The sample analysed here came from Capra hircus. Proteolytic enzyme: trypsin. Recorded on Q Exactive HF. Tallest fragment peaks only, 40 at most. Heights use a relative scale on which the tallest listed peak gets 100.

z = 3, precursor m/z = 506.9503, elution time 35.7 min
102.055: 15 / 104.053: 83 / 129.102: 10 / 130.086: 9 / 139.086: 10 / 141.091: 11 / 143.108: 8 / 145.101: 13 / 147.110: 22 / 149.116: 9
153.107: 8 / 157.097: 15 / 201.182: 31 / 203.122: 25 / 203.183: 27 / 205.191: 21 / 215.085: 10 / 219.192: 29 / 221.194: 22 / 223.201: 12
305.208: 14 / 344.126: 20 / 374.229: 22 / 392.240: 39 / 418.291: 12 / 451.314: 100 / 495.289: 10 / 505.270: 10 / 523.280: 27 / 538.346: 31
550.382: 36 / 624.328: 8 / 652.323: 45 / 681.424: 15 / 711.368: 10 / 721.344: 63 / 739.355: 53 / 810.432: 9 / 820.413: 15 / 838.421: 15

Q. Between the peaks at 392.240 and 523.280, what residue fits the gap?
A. Taking the difference yields 131.040, in agreement with methionine (M), residue mass 131.040.

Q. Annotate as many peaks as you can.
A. 451.314 y1 +K(+304.21), 550.382 y2 +V, 681.424 y3 +M, 392.240 b1 +(+304.21)-S, 523.280 b2 +M, 652.323 b3 +E, 739.355 b4 +S, 838.421 b5 +V, 505.270 b2-H2O, 721.344 b4-H2O, 820.413 b5-H2O, 495.289 a2, 624.328 a3, 810.432 a5, 102.055 immonium E, 104.053 immonium M, 305.208 tag ion

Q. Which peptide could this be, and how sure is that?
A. (+304.21)-SMESVMVK(+304.21)
Conf.: firm, 99%